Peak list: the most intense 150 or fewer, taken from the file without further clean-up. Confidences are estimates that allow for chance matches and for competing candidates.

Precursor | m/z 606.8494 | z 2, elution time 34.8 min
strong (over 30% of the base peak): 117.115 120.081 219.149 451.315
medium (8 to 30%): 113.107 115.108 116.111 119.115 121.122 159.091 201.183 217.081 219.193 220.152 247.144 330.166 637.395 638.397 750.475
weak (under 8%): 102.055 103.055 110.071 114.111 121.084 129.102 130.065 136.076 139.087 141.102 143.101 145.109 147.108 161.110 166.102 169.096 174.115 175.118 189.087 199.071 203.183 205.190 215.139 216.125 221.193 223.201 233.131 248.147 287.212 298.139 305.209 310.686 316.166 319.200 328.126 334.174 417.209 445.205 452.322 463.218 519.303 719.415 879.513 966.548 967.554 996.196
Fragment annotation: 451.315 [y1]; 637.395 [y2]; 750.475 [y3]; 879.513 [y4]; 966.548 [y5]; 247.144 [b2]; 334.174 [b3]; 463.218 [b4]; 316.166 [b3-H2O]; 445.205 [b4-H2O]; 219.149 [a2]; 189.087 [SE-CO internal]; 199.071 [SE-H2O internal]; 217.081 [SE internal]; 330.166 [SEL internal]; 102.055 [imm(E)]; 159.091 [imm(W)]; 305.209 [intact tag]; 113.107 [tag reporter]; 114.111 [tag reporter]; 115.108 [tag reporter]; 116.111 [tag reporter]; 117.115 [tag reporter]; 119.115 [tag reporter]; 121.122 [tag reporter]; 220.152 [a2 iso1]; 248.147 [b2 iso1]; 452.322 [y1 iso1]; 638.397 [y2 iso1]; 967.554 [y5 iso1]
Peptide: FVSELWK(+304.21) (firm)
Mods: an iTRAQ 8-plex tag on K7
Elemental formula: C52[13C]7H89N12[15N]O14
Precursor mass error: -1.2 ppm
Matched intensity: 64%
Stretches of unproven order: F1-V2

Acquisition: The digesting enzyme was trypsin. Measured on Q Exactive.